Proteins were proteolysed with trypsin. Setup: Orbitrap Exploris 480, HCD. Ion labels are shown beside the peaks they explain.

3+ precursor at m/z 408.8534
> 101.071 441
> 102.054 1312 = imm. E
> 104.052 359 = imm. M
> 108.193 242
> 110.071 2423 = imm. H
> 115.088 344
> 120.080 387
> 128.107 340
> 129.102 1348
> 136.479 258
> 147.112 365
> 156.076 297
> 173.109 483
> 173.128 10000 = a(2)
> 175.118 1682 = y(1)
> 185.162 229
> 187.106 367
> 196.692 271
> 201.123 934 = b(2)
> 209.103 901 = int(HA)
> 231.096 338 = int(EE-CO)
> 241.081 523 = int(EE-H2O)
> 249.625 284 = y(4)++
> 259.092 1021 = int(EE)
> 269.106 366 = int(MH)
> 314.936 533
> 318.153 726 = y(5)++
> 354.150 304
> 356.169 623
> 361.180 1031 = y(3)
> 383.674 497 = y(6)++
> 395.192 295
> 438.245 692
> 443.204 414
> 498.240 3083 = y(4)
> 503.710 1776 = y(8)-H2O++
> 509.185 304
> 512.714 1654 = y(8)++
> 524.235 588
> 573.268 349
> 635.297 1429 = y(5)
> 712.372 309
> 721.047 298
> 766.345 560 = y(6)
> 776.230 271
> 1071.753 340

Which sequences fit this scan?
SIEEMHHADR
Estimated probability: 99%

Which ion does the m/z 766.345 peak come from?
The peak at m/z 766.345 is assigned to y(6), which represents the last 6 residues (MHHADR), charge 1+.